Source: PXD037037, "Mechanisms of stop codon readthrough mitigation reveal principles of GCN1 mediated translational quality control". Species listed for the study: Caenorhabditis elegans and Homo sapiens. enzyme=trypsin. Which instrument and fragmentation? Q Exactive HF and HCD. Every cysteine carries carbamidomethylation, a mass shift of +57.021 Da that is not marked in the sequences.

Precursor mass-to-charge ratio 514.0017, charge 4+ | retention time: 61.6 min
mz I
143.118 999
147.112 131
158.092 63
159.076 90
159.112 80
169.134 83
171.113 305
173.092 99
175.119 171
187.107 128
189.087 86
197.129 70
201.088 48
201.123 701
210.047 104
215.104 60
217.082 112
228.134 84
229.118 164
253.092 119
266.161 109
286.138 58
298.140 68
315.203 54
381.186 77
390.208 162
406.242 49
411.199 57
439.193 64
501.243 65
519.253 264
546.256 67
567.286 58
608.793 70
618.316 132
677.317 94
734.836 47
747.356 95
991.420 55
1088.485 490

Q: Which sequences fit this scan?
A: AVDLSVDHKPEDEVETNR, near certain, 99%

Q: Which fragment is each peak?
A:
143.118 → a2
158.092 → y1-NH3
159.112 → int(SV-CO)
171.113 → b2
175.119 → y1
187.107 → int(SV)
201.123 → int(LS)
215.104 → int(VD)
229.118 → int(DL)
253.092 → int(DH)
266.161 → int(HK)
286.138 → b3
381.186 → int(DHK)
390.208 → y3
439.193 → int(SVDH)
501.243 → y4-H2O
519.253 → y4
608.793 → y10(2+)
618.316 → y5
677.317 → y11(2+)
734.836 → y12(2+)
747.356 → y6
991.420 → y8
1088.485 → y9

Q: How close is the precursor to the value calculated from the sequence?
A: The theoretical m/z is 514.0013, which gives an error of +0.8 ppm.